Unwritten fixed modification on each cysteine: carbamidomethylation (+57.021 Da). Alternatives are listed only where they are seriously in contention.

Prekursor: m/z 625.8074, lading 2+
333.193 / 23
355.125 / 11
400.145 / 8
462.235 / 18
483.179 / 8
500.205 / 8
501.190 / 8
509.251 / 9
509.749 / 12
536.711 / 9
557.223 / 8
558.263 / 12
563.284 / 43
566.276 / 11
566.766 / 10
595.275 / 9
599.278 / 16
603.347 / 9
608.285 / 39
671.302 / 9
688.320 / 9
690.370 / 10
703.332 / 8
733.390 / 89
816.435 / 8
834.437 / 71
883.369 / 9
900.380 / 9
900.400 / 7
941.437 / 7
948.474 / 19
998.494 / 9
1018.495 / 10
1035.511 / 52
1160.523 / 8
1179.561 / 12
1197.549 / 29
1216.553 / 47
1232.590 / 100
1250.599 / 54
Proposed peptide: TNSNTGLTEWK - 99%
Modified residues: none
Elemental formula: C53H83N15O20
Precursor mass error: +5.1 ppm
Intensity explained: 54%
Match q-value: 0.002
From protein: Uncharacterized protein (A0A6M4B9K2)
Observed mass: 1249.600 Da
Termini: one end was not made by the enzyme
Peak identities: 333.193 = y2, 400.145 = b4-NH3, 462.235 = y3, 500.205 = b5-H2O, 501.190 = b5-NH3, 509.251 = y9-H2O++, 509.749 = y9-NH3++, 563.284 = y4, 566.276 = y10-H2O++, 566.766 = y10-NH3++, 671.302 = b7-NH3, 688.320 = b7, 733.390 = y6, 834.437 = y7, 900.400 = b9-H2O, 948.474 = y8, 1035.511 = y9, 1250.599 = parent

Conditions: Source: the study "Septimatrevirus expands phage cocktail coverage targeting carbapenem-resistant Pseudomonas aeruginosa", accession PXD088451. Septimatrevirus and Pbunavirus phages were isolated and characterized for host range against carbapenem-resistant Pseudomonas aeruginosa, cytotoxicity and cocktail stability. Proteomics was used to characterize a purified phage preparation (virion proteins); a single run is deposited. The protein sample was treated with trypsin for digestion. Measured on timsTOF HT.